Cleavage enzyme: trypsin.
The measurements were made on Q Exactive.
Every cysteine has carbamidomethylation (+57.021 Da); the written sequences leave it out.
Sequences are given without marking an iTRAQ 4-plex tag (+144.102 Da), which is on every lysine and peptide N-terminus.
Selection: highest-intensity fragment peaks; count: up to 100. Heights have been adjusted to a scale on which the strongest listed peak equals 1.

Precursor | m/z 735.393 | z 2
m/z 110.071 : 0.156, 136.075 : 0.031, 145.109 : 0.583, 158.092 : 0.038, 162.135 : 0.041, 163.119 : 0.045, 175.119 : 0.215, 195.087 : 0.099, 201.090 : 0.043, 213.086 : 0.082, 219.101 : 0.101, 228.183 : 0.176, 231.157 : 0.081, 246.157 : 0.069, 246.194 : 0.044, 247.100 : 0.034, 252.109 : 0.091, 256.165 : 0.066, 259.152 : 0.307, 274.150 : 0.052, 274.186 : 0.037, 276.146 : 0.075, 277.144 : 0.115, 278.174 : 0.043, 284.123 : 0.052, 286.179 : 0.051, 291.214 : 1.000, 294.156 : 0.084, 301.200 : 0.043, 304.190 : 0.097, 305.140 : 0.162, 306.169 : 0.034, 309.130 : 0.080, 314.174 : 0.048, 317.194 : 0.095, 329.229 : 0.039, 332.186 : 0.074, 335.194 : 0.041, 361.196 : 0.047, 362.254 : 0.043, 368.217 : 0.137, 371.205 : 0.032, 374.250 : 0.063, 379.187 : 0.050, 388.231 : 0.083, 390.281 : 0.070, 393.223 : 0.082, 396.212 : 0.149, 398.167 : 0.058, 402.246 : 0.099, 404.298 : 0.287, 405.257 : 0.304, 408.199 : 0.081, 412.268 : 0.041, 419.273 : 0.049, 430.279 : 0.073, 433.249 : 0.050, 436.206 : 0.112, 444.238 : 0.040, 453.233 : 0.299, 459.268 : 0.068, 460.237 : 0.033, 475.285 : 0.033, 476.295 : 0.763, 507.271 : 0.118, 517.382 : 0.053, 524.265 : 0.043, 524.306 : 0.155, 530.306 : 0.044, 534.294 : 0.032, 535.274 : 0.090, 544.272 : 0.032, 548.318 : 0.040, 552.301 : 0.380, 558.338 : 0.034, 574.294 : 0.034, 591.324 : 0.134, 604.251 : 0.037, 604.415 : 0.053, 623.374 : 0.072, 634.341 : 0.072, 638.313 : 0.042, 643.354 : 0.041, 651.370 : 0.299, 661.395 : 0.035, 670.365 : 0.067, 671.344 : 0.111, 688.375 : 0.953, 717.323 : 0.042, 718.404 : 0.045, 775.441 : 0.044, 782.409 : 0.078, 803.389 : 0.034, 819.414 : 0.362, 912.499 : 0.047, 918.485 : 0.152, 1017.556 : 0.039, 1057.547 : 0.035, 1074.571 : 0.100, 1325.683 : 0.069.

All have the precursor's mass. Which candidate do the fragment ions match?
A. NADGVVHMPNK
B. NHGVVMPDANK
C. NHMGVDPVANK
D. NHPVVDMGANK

B; NHGVVMPDANK. Matched b and y ions per candidate: 3 for A, 15 for B, 6 for C and 6 for D.

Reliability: secure
Assigned peaks: H immonium at 110.071 | tag ion at 145.109 | int HG at 195.087 | int PD at 213.086 | a1 at 231.157 | int GVV at 256.165 | b1 at 259.152 | y1-NH3 at 274.186 | int PDA at 284.123 | y1 at 291.214 | int HGV at 294.156 | a2 at 368.217 | b2-NH3 at 379.187 | y2-NH3 at 388.231 | int HGVV at 393.223 | b2 at 396.212 | int PDAN at 398.167 | y2 at 405.257 | b3-NH3 at 436.206 | b3 at 453.233 | y3-NH3 at 459.268 | y3 at 476.295 | b9-H2O 2+ at 524.265 | a4 at 524.306 | b4-H2O at 534.294 | b4-NH3 at 535.274 | b4 at 552.301 | y4-NH3 at 574.294 | y4 at 591.324 | a5 at 623.374 | b5-NH3 at 634.341 | b5 at 651.370 | y5-H2O at 670.365 | y5-NH3 at 671.344 | y5 at 688.375 | b6 at 782.409 | y6 at 819.414 | y7 at 918.485 | y8 at 1017.556 | y9-NH3 at 1057.547 | y9 at 1074.571